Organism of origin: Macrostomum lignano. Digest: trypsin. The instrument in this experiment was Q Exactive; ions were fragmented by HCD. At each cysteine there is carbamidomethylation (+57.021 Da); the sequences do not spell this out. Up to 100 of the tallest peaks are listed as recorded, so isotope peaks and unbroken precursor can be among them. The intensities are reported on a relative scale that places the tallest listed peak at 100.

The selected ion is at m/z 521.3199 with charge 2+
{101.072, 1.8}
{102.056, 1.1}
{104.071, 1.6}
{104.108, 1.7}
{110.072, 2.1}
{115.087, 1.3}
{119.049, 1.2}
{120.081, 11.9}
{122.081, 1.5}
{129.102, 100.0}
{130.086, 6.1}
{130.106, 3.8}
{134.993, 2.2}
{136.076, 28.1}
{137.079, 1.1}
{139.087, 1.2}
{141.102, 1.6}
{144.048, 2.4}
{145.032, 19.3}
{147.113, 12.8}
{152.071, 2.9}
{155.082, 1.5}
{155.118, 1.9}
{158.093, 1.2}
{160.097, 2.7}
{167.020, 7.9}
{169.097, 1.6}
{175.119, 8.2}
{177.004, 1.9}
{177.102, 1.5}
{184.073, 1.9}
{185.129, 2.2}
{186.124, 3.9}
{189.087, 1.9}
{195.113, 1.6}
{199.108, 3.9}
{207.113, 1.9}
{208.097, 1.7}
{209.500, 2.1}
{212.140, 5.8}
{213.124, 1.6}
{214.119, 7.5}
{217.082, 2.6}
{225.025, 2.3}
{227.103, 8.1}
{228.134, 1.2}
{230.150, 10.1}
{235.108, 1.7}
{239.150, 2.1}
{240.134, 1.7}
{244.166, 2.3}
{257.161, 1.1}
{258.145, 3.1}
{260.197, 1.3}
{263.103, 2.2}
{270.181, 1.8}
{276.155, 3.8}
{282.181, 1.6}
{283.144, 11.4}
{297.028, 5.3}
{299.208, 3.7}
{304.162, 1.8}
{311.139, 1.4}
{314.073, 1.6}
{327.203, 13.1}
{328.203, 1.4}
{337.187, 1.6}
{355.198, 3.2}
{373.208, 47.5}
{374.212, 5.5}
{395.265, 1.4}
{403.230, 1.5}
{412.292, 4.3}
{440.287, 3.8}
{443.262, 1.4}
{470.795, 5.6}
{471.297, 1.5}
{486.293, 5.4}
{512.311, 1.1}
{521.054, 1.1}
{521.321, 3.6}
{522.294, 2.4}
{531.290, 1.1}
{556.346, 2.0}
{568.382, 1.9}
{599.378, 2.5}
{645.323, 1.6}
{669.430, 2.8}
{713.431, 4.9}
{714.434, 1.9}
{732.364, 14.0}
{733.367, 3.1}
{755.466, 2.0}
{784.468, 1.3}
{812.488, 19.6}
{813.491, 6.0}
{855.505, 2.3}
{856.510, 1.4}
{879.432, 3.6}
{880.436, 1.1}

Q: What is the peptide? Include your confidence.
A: TKGGVLLPEK [very strong, 99%]

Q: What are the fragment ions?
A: 102.056 is imm E, 129.102 is y1-H2O, 130.086 is y1-NH3, 130.106 is y1-H2O isotope, 147.113 is y1, 212.140 is b2-H2O, 213.124 is b2-NH3, 214.119 is internal-GGV, 230.150 is b2, 258.145 is y2-H2O, 270.181 is internal-GVL, 276.155 is y2, 327.203 is internal-GGVL, 328.203 is internal-GGVL isotope, 355.198 is y3-H2O, 373.208 is y3, 374.212 is y3 isotope, 443.262 is b5, 470.795 is y9 2+, 471.297 is y9 2+ isotope, 486.293 is y4, 512.311 is parent-H2O 2+, 521.321 is parent 2+, 556.346 is b6, 599.378 is y5, 669.430 is b7, 755.466 is y7, 812.488 is y8, 813.491 is y8 isotope

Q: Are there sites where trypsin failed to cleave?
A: Yes; the enzyme missed 1, after K2.

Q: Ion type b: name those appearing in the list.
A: b2, b5, b6 and b7.

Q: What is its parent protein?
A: 10 kDa heat shock protein, mitochondrial (A0A1I8INI9), residues 31 to 40; it is shared, with other genes numbering 3.

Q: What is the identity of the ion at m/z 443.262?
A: Ion b5 is the peak at m/z 443.262: the first 5 residues (TKGGV), charge 1+.